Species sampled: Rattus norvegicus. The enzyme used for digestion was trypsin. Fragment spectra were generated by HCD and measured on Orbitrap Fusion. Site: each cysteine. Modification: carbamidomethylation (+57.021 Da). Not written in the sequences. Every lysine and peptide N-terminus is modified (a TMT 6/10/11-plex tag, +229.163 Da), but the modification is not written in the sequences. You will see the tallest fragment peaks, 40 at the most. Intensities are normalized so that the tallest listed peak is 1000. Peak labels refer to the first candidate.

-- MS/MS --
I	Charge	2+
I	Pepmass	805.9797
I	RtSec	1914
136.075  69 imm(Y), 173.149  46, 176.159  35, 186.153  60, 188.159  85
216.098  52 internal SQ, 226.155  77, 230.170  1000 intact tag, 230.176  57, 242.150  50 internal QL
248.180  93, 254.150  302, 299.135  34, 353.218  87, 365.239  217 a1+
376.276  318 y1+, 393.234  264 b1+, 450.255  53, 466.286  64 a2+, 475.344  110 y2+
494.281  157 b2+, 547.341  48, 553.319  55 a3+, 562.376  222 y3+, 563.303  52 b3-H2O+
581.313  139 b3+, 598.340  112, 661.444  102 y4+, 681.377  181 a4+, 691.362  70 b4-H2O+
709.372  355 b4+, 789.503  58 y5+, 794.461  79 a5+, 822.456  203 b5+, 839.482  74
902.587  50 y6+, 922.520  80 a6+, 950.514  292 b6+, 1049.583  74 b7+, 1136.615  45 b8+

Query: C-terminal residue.
Lysine, symbol K.

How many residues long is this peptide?
A total of 10 residues.

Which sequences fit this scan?
YTSQLQVSVK, very high

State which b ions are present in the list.
b1, b2, b3, b4, b5, b6, b7 and b8.

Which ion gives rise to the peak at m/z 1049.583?
It is b7+ at m/z 1049.583: the first 7 residues (YTSQLQV), charge 1+.

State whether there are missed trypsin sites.
Zero.